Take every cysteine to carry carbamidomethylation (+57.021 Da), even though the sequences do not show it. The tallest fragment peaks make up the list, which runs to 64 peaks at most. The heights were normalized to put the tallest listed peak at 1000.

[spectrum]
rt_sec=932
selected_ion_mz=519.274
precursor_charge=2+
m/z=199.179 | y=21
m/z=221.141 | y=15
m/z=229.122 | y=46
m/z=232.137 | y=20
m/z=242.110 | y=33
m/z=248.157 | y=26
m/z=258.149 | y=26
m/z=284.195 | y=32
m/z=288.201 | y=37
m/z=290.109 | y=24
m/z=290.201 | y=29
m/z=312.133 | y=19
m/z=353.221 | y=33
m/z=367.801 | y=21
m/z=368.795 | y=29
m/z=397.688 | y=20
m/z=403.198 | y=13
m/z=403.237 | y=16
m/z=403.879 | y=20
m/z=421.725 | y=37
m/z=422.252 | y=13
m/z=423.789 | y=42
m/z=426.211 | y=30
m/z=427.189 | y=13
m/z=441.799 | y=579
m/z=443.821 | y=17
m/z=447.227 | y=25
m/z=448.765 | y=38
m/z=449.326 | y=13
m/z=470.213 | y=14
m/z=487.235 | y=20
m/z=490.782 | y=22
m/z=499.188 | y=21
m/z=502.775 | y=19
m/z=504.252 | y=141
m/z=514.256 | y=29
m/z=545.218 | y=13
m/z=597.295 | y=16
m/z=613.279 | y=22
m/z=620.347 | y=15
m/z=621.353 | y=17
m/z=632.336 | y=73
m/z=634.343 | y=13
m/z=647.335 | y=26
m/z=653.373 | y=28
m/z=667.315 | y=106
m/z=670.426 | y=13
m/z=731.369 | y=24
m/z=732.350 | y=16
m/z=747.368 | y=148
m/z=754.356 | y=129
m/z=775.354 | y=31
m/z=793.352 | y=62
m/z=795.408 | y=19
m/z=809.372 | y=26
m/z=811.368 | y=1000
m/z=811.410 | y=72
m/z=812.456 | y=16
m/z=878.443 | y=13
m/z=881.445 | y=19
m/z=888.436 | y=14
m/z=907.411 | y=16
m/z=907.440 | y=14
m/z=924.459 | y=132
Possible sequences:
* IIGSYGTNGR (confident)
Formula: C44H72N14O15
Theoretical neutral mass: 1036.5302 Da
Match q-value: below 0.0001
Species: Brucella abortus
Precursor neutral mass: 1036.533 Da
Assignments:
ion	m/z
a2	199.179
y2	232.137
b3	284.195
b4-H2O	353.221
y4	447.227
y5-NH3	487.235
y5	504.252
y6	667.315
y7	754.356
y8-H2O	793.352
y8	811.368
y9-NH3	907.440
y9	924.459

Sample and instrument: Sample species: Brucella abortus. Cells lysed with DDM buffer and sonicated; avidin blocking; MpcA-StrepTag affinity purification on MagStrep XT beads; FASP tryptic digestion; LC-MS/MS on a timsTOF Pro. Experimental condition: material: cell lysate; extract: Strep-tag affinity pull-down of MpcA (MagStrep XT beads). Cleaved with trypsin. Spectrometer: timsTOF Pro.